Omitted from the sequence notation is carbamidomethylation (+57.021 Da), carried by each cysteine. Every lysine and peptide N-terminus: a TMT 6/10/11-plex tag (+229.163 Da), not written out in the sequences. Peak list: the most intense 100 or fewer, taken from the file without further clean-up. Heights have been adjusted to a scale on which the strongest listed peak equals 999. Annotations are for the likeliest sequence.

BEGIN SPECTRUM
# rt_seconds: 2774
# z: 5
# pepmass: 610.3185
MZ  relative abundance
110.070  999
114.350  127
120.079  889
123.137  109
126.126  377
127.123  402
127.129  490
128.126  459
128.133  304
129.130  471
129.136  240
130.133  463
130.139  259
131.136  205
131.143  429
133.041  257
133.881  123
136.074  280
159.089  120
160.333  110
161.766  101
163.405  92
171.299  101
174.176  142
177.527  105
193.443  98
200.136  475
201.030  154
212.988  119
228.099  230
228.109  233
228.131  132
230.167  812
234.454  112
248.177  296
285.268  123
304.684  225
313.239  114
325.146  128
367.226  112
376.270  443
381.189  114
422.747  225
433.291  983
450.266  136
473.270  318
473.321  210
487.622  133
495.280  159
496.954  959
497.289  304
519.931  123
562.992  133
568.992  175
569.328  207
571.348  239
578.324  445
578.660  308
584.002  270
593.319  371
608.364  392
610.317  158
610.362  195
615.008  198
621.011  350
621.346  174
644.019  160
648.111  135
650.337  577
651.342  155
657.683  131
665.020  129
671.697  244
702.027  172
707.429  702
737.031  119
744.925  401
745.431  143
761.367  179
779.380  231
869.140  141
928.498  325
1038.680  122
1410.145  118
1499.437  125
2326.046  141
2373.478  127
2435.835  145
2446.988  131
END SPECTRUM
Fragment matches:
mz,ion
376.270,y1+ +K
433.291,y2+ +G
593.319,y3+ +C
650.337,y4+ +G
779.380,y5+ +E
367.226,b1+ +H
495.280,b2+ +Q
608.364,b3+ +L
304.684,b3++
707.429,b4+ +V
422.747,b5++ +H
473.270,b6++ +T
744.925,b9++ +GEK
496.954,b9+++
578.324,b11+++ +PF
621.011,b12+++ +Q
761.367,y5-H2O+
381.189,y5-H2O++
928.498,b6-NH3+
610.317,p^5
110.070,immonium H
120.079,immonium F
133.041,immonium C(cam)
230.167,cleaved tag
126.126,tag reporter
127.123,tag reporter
127.129,tag reporter
128.126,tag reporter
128.133,tag reporter
129.130,tag reporter
129.136,tag reporter
130.133,tag reporter
130.139,tag reporter
131.136,tag reporter
131.143,tag reporter
497.289,b9+++ isotope
578.660,b11+++ isotope
621.346,b12+++ isotope
651.342,y4+ isotope
745.431,b9++ isotope
Proposed peptide: HQLVHTGEKPFQCTFEGCGK
How sure: 0.90
Modified residues: only the fixed ones; Chemical formula: C126[13C]12H214N33[15N]3O37S2; Calculated mass: 3046.5726 Da; Explained intensity: 67%; Backbone bonds with an ion: 14 of 19; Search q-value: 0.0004; Organism: Mus musculus; Precursor neutral mass: 3046.556 Da; Order not fixed by the main ion series: G7-K9, P10-F11, C13-F15

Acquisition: Material from Mus musculus was analysed. Conditions of this sample: run type: fraction series; material: striatum; mixed conditions: vehicle + L-dopa and sitagliptin + L-dopa; fraction: fraction 11. The digesting enzyme was trypsin. Instrument used: Orbitrap Exploris 240. Fragmentation used: HCD.